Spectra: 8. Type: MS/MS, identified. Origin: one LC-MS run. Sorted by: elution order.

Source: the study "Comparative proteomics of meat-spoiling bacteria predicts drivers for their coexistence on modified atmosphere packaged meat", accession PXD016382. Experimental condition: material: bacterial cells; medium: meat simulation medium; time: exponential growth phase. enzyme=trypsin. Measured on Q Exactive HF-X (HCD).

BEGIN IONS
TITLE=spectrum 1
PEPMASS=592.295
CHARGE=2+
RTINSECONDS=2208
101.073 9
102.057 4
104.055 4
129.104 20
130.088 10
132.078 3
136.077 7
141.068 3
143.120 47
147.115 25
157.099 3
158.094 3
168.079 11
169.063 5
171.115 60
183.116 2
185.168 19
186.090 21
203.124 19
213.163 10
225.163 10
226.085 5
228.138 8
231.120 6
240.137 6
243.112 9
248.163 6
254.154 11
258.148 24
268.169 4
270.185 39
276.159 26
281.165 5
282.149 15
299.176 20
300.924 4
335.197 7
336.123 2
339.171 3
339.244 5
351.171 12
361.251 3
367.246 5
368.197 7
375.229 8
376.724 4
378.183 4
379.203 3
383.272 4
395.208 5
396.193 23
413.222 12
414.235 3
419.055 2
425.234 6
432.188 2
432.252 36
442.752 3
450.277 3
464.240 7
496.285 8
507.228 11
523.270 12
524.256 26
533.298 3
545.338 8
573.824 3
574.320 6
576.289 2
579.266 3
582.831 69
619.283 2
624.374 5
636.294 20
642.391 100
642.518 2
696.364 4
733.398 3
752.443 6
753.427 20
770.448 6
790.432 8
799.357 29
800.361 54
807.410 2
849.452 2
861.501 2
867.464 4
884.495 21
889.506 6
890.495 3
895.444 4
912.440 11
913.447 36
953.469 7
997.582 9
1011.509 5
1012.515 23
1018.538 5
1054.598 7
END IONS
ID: MVEQYGDLTK (fairly high)
Calculated monoisotopic mass: 1182.5591 Da
Backbone bonds with an ion: 6 of 9
Order not fixed by the main ion series: M1-V2, E3-Q4, G6-D7
Explained peaks: 147.12 y1 | 248.16 y2 | 361.25 y3 | 533.30 y5 | 696.36 y6 | 953.47 y8 | 231.12 b2 | 129.10 y1-H2O | 130.09 y1-NH3 | 258.15 y5-H2O²⁺ | 807.41 y7-NH3 | 203.12 a2 | 101.07 imm Q | 102.06 imm E | 104.06 imm M | 136.08 imm Y
Probably co-isolated: QGLNQPLGVEK (2+, m/z 591.84): 186.09 b2 | 276.16 y2 | 299.18 b3 | 375.23 y3 | 413.22 b4 | 432.25 y4 | 545.34 y5 | 642.39 y6 | 770.45 y7 | 884.50 y8 | 997.58 y9 | 1054.60 y10

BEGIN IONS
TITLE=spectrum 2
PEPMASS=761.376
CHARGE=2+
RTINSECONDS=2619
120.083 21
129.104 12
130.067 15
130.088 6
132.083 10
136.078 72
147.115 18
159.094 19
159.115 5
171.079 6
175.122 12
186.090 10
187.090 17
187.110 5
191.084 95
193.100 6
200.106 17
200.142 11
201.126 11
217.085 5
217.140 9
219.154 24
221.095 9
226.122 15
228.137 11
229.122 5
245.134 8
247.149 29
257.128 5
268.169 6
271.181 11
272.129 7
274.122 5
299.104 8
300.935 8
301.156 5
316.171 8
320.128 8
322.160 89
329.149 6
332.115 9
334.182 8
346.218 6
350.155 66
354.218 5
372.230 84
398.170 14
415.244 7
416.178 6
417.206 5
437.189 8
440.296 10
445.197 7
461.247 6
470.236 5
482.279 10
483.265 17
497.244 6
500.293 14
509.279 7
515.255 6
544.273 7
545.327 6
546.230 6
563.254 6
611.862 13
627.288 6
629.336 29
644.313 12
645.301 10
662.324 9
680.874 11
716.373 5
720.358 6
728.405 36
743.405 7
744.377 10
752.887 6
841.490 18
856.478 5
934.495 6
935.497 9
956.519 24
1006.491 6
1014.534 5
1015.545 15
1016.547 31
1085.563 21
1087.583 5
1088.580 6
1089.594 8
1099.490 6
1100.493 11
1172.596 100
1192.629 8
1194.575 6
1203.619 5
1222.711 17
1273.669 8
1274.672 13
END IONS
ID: YWSEDIVEQPQK (high)
Calculated monoisotopic mass: 1520.7147 Da
Backbone bonds with an ion: 9 of 11
Order not fixed by the main ion series: Y1-W2, P10-Q11
Explained peaks: 147.12 y1 | 372.23 y3 | 500.29 y4 | 629.34 y5 | 728.41 y6 | 841.49 y7 | 956.52 y8 | 1085.56 y9 | 1172.60 y10 | 350.16 b2 | 437.19 b3 | 129.10 y1-H2O | 130.09 y1-NH3 | 354.22 y3-H2O | 482.28 y4-H2O | 483.27 y4-NH3 | 322.16 a2 | 201.13 DI-CO internal | 217.09 SE internal | 226.12 QP internal | 229.12 DI internal | 274.12 WS internal | 332.12 SED internal | 445.20 SEDI internal | 136.08 imm Y | 159.09 imm W

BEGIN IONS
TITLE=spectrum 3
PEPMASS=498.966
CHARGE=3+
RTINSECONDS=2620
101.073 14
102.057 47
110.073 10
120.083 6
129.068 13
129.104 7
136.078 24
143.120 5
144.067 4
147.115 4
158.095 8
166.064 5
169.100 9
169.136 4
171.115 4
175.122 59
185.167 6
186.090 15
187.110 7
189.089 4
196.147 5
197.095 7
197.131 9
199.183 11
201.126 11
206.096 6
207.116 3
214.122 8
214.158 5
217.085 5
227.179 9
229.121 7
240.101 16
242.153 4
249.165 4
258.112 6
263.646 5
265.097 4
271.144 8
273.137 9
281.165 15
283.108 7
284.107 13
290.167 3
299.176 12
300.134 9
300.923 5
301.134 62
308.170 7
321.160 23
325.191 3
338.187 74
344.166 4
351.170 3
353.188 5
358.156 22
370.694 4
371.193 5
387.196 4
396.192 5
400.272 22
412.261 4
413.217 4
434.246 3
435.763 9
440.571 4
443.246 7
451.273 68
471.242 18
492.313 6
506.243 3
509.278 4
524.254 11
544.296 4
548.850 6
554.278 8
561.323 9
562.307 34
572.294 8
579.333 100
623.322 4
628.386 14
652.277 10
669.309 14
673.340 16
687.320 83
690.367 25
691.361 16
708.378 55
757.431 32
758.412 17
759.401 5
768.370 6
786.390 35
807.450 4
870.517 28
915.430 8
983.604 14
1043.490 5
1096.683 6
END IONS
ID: VNGQLLIEEVPKR (high)
Calculated monoisotopic mass: 1493.8566 Da
Backbone bonds with an ion: 9 of 12
Order not fixed by the main ion series: V1-N2, E9-V10, P11-K12
Explained peaks: 175.12 y1 | 400.27 y3 | 628.39 y5 | 757.43 y6 | 870.52 y7 | 435.76 y7²⁺ | 983.60 y8 | 1096.68 y9 | 548.85 y9²⁺ | 214.12 b2 | 271.14 b3 | 158.10 y1-NH3 | 197.10 b2-NH3 | 101.07 imm Q | 102.06 imm E
Probably co-isolated: YHGLTDVEQIYR (3+, m/z 498.59): 301.13 b2 | 338.19 y2 | 358.16 b3 | 451.27 y3 | 471.24 b4 | 572.29 b5 | 579.33 y4 | 687.32 b6 | 708.38 y5 | 786.39 b7 | 807.45 y6 | 915.43 b8 | 1043.49 b9

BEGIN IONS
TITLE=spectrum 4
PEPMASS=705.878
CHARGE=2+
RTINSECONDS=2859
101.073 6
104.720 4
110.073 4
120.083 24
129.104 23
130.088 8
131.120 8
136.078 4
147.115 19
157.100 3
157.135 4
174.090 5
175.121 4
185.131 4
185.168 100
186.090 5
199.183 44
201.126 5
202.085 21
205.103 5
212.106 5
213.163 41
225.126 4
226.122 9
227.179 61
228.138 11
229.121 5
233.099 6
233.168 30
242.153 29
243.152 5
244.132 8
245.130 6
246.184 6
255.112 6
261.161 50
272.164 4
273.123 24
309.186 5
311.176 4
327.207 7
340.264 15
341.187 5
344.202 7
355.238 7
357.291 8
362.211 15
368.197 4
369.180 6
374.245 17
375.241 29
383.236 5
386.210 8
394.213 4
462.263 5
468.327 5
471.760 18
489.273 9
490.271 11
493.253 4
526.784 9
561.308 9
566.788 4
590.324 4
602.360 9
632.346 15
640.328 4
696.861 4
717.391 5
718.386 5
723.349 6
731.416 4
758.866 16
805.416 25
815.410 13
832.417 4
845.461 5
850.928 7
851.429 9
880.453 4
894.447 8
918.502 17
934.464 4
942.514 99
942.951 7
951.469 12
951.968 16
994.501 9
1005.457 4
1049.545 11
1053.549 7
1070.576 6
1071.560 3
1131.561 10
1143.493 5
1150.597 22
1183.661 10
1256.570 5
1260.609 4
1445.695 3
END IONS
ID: IFTMLSQQTDVK (high)
Calculated monoisotopic mass: 1409.7225 Da
Backbone bonds with an ion: 9 of 11
Order not fixed by the main ion series: I1-F2, T9-D10
Explained peaks: 147.12 y1 | 246.18 y2 | 462.26 y4 | 590.32 y5 | 718.39 y6 | 805.42 y7 | 918.50 y8 | 1049.55 y9 | 1150.60 y10 | 261.16 b2 | 362.21 b3 | 493.25 b4 | 129.10 y1-H2O | 130.09 y1-NH3 | 394.21 y7-H2O²⁺ | 566.79 y10-H2O²⁺ | 640.33 y11-H2O²⁺ | 243.15 b2-H2O | 344.20 b3-H2O | 233.17 a2 | 101.07 imm Q | 120.08 imm F
Probably co-isolated: VLNSAIANAEHNYDLDINK (3+, m/z 705.36): 213.16 b2 | 327.21 b3 | 374.25 y3 | 489.27 y4 | 602.36 y5 | 717.39 y6 | 880.45 y7 | 994.50 y8 | 1131.56 y9 | 1260.61 y10 | 1445.70 y12

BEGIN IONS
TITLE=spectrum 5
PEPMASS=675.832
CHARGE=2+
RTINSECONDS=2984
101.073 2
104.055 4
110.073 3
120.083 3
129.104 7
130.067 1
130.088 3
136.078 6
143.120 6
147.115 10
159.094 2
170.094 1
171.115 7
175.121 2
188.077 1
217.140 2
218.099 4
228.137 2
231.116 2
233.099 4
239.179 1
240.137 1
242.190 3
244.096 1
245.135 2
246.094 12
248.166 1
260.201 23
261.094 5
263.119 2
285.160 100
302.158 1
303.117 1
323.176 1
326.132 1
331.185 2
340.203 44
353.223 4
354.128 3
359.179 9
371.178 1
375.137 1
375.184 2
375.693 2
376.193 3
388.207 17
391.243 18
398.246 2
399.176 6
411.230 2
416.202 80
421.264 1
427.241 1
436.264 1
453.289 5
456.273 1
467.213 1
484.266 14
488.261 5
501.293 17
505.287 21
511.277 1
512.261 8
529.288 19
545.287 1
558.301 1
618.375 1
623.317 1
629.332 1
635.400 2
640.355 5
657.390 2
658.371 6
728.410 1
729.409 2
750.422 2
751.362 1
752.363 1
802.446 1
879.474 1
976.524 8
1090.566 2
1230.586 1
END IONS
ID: MENPEDTLFVR (fairly high)
Calculated monoisotopic mass: 1349.6286 Da
Backbone bonds with an ion: 7 of 10
Order not fixed by the main ion series: M1-E2, T7-L8, F9-V10
Explained peaks: 175.12 y1 | 421.26 y3 | 635.40 y5 | 750.42 y6 | 879.47 y7 | 976.52 y8 | 1090.57 y9 | 261.09 b2 | 375.14 b3 | 618.38 y5-NH3 | 233.10 a2 | 104.06 imm M | 120.08 imm F

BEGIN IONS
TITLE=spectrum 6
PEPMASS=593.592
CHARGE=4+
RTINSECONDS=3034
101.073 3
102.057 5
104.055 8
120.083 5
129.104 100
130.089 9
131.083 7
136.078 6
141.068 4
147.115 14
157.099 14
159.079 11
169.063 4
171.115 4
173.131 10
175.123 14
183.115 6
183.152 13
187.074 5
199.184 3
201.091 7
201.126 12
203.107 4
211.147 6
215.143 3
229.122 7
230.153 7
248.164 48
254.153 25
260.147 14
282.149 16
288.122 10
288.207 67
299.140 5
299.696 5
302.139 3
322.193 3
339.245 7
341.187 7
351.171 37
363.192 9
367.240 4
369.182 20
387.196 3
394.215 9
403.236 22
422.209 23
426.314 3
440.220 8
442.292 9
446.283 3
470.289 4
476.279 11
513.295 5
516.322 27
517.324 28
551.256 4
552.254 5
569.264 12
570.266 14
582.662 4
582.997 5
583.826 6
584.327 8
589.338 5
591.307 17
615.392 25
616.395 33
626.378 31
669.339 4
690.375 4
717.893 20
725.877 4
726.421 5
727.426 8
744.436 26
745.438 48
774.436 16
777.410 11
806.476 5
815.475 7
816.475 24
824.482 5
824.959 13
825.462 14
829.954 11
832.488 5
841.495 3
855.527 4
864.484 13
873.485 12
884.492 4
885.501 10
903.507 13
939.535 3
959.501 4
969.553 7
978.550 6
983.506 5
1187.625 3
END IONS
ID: GVMKPIPTLYRPLQSVDIDTK (high)
Calculated monoisotopic mass: 2370.2981 Da
Backbone bonds with an ion: 14 of 20
Order not fixed by the main ion series: G1-V2, M3-K4, Y10-Q14
Explained peaks: 147.12 y1 | 248.16 y2 | 363.19 y3 | 476.28 y4 | 591.31 y5 | 690.38 y6 | 777.41 y7 | 717.89 y12²⁺ | 774.44 y13²⁺ | 824.96 y14²⁺ | 873.49 y15²⁺ | 582.66 y15³⁺ | 978.55 y17²⁺ | 157.10 b2 | 513.30 b5 | 626.38 b6 | 824.48 b8 | 841.50 b15²⁺ | 130.09 y1-NH3 | 230.15 y2-H2O | 864.48 y15-H2O²⁺ | 969.55 y17-H2O²⁺ | 806.48 b8-H2O | 832.49 b15-H2O²⁺ | 939.54 b17-H2O²⁺ | 129.10 a2 | 260.15 a3 | 589.34 parent-NH3⁴⁺ | 302.14 SVD internal | 339.25 KPI internal | 470.29 MKPI internal | 101.07 imm Q | 104.06 imm M | 136.08 imm Y | 583.00 y15³⁺ iso1 | 825.46 y14²⁺ iso1

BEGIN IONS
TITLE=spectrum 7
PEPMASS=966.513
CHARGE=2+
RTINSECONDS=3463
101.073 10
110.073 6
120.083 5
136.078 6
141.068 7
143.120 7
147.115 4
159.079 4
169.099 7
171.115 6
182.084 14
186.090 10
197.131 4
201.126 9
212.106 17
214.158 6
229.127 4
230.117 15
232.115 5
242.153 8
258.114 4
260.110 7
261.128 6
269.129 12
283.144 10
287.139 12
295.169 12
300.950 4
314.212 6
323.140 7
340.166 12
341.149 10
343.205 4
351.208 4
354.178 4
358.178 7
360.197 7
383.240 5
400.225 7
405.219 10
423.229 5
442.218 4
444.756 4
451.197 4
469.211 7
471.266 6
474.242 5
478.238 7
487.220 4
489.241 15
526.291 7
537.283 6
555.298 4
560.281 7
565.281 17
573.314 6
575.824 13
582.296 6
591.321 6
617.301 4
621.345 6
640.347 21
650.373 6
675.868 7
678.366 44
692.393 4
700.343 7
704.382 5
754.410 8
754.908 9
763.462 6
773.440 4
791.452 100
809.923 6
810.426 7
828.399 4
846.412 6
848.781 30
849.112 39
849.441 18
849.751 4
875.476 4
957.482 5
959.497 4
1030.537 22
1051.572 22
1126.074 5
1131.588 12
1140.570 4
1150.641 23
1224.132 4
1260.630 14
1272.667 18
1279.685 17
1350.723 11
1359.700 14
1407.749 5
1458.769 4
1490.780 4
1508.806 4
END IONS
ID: SLIC(cam)VVETPQDVIAMEK (fairly high)
Calculated monoisotopic mass: 1930.9744 Da
Backbone bonds with an ion: 10 of 16
Order not fixed by the main ion series: S1-L2, P9-V12, A14-E16
Explained peaks: 147.12 y1 | 478.24 y4 | 591.32 y5 | 1030.54 y9 | 1131.59 y10 | 1260.63 y11 | 1359.70 y12 | 1458.77 y13 | 201.13 b2 | 314.21 b3 | 474.24 b4 | 573.31 b5 | 555.30 b5-H2O | 101.07 imm Q
Probably co-isolated: AVADAHLLPYVEAGTQLY (2+, m/z 966.00): 171.12 b2 | 182.08 y1 | 242.15 b3 | 295.17 y2 | 423.23 y3 | 565.28 b6 | 678.37 b7 | 791.45 b8 | 1051.57 b10 | 1140.57 y10 | 1150.64 b11 | 1279.69 b12 | 1350.72 b13 | 1407.75 b14

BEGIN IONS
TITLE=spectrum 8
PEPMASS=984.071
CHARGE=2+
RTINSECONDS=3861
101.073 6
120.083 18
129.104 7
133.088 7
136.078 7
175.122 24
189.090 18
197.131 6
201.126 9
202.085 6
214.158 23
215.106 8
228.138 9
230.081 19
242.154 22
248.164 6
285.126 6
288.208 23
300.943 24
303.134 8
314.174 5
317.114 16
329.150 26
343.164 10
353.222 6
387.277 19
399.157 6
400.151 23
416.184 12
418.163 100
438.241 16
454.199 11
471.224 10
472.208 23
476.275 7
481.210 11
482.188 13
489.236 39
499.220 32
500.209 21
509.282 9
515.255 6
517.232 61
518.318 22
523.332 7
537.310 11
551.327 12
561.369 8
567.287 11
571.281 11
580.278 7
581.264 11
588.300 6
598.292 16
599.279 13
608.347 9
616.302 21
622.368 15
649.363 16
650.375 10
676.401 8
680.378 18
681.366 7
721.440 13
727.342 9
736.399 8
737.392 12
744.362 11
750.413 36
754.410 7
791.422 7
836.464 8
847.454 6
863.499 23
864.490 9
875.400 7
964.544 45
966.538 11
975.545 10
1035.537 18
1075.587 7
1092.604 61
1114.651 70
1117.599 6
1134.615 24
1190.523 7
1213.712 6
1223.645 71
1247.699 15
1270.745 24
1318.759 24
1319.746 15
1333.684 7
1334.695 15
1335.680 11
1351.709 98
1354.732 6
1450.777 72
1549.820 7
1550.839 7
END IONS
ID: QILDNLGVPIIDDSILTK (fairly high)
Calculated monoisotopic mass: 1966.0987 Da
Backbone bonds with an ion: 8 of 17
Order not fixed by the main ion series: Q1-I2, L3-L6, P9-I11, S14-L16, T17-K18
Explained peaks: 248.16 y2 | 561.37 y5 | 676.40 y6 | 791.42 y7 | 1114.65 y10 | 1213.71 y11 | 1270.75 y12 | 863.50 y16²⁺ | 242.15 b2 | 129.10 y1-H2O | 567.29 b5-NH3 | 680.38 b6-NH3 | 737.39 b7-NH3 | 836.46 b8-NH3 | 101.07 a1 | 214.16 a2